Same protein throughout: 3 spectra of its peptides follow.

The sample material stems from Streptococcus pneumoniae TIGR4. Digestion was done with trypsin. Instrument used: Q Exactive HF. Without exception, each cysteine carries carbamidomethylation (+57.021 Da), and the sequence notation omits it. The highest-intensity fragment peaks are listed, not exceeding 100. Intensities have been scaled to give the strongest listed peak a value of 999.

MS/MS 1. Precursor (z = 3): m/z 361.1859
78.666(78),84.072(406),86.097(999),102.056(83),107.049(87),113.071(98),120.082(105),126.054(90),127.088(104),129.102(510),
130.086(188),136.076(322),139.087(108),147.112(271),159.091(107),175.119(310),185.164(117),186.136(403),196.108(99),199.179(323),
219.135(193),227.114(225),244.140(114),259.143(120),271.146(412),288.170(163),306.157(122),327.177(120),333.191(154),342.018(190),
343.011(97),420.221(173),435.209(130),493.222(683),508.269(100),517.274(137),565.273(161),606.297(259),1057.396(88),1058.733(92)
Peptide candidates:
1. SRYTGPSWK	99%
Peaks accounted for: y1 at 147.112, y2 at 333.191, y3 at 420.221, y4 at 517.274, y4²⁺ at 259.143, b2 at 244.140, b5 at 565.273, y1-H2O at 129.102, y1-NH3 at 130.086, b2-NH3 at 227.114, imm(Y) at 136.076, imm(W) at 159.091

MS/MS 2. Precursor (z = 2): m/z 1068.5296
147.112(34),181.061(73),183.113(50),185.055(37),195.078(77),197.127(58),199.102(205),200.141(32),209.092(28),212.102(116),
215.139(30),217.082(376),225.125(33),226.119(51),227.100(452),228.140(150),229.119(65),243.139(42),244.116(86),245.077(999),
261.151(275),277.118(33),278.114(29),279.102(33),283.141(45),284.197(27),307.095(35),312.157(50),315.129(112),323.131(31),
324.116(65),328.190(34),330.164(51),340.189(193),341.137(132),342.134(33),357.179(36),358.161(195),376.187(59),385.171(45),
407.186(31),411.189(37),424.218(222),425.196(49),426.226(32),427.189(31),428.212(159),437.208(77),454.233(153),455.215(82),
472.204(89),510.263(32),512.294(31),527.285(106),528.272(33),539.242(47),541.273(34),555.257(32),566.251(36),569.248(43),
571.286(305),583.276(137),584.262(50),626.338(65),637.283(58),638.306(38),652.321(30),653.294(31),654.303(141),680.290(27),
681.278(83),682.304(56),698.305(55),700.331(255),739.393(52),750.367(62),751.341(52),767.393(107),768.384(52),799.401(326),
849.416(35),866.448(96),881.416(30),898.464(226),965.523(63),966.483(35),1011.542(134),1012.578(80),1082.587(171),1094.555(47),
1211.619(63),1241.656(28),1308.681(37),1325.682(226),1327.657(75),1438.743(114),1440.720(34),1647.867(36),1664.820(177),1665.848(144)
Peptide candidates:
1. DEINPEINEALVVEFYNK	99%
Peaks accounted for: y1 at 147.112, y2 at 261.151, y3 at 424.218, y4 at 571.286, y5 at 700.331, y6 at 799.401, y7 at 898.464, y8 at 1011.542, y9 at 1082.587, y10 at 1211.619, y11 at 1325.682, y12 at 1438.743, y14 at 1664.820, b2 at 245.077, b3 at 358.161, b4 at 472.204, b5 at 569.248, b6 at 698.305, y3-NH3 at 407.186, b6-H2O at 680.290, b6-NH3 at 681.278, a2 at 217.082, a3 at 330.164, int(PE-H2O) at 209.092, int(NP) at 212.102, int(PE) at 227.100, int(VE) at 229.119, int(EF) at 277.118, int(YN) at 278.114, int(ALV) at 284.197, int(NEA) at 315.129, int(VEF) at 376.187, int(INEA) at 428.212, int(PEINEA) at 654.303

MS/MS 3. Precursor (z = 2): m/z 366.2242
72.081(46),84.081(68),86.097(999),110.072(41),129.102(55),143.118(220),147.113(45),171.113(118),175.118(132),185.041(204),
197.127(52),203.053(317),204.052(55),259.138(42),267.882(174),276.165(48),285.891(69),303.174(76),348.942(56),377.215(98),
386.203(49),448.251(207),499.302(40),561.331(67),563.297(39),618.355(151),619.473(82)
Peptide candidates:
1. LGLATTR	99%
Peaks accounted for: y1 at 175.118, y2 at 276.165, y3 at 377.215, y4 at 448.251, y5 at 561.331, y6 at 618.355, b2 at 171.113, y2-NH3 at 259.138, a2 at 143.118, imm(L/I) at 86.097

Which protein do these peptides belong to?
Small ribosomal subunit protein uS4 (rpsD, P66565).

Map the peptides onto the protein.
SRYTGPSWK (2-10), LGLATTR (102-108), DEINPEINEALVVEFYNK (184-201).

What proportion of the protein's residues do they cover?
They cover 17% of the protein, 34 of its 203 residues.